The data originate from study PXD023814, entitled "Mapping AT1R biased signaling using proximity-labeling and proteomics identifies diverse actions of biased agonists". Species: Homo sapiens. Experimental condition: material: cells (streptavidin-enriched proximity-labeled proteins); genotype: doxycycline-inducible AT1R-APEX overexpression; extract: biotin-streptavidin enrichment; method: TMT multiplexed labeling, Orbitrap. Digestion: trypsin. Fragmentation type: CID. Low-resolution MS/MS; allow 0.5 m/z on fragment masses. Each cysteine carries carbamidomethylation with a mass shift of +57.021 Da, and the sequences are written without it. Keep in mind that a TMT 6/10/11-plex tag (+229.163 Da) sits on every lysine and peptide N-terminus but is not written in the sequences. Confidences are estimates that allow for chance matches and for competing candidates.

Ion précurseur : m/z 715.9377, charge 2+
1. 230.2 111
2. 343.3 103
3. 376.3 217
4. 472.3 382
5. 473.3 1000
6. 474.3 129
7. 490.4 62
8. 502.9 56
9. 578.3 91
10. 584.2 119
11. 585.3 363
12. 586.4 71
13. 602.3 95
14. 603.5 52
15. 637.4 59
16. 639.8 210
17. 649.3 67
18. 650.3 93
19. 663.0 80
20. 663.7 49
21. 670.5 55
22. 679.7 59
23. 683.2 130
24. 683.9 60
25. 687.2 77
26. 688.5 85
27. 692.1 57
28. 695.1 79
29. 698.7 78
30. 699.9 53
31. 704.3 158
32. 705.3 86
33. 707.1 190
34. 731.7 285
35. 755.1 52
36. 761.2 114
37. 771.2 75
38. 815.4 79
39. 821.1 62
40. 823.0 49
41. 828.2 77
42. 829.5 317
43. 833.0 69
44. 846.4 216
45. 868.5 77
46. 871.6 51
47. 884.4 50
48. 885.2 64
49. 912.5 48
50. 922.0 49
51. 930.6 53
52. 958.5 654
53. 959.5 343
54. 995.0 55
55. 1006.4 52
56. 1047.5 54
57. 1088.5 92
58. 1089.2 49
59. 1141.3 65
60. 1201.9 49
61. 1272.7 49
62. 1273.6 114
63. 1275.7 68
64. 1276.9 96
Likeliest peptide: LEIMLEPK
Confidence in the match: 0.99
Other contenders: -
Modified residues: only the fixed ones
Calculated monoisotopic mass: 1429.8620 Da
Precursor error: -0.8 ppm
Cleavages seen: 6 of 7
Protein: Sodium-dependent neutral amino acid transporter B(0)AT2 (SLC6A15, Q9H2J7)
Residues: 290-297
Protein's organism: Homo sapiens
Observed mass: 1429.861 Da
Order not fixed by the main ion series: M4-L5
Peak annotations: 343.3 b1, 376.3 y1, 472.3 b2, 473.3 y2, 474.3 y2 13C, 584.2 y3-H2O, 585.3 b3, 586.4 b3 13C, 602.3 y3, 707.1 precursor-H2O^2, 829.5 b5, 846.4 y5, 958.5 b6, 959.5 y6, 1088.5 y7